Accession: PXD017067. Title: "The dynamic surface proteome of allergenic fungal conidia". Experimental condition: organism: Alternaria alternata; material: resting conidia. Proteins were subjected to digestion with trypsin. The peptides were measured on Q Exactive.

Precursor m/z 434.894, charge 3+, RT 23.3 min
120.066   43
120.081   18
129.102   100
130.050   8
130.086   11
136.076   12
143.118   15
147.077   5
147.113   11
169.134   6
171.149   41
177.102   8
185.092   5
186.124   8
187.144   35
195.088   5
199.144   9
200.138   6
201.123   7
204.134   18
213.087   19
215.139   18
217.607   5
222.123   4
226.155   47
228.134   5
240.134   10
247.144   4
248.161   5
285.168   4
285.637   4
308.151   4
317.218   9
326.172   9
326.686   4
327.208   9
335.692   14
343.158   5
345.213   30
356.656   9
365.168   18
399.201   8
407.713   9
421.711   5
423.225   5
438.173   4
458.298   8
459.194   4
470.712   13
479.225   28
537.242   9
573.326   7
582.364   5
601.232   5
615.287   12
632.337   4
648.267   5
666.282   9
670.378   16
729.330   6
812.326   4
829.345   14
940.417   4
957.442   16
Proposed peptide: KYEGHNIDILT
Match probability: 99%
Other possibilities: none
Chemical formula: C58H91N15O19 | Explained intensity: 27% | Bonds covered: 5 of 10 | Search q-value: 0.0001 | Observed mass: 1301.660 Da | Cleavage: one end was not made by the enzyme | Order not fixed by the main ion series: K1-H5
Annotation:
120.066: y1
615.287: b5
308.151: b5 2+
729.330: b6
365.168: b6 2+
421.711: b7 2+
957.442: b8
479.225: b8 2+
215.139: y2-H2O
670.378: y6-H2O
356.656: b6-NH3 2+
940.417: b8-NH3
470.712: b8-NH3 2+
343.158: int(NID)
438.173: int(EGHN)
136.076: Imm-Y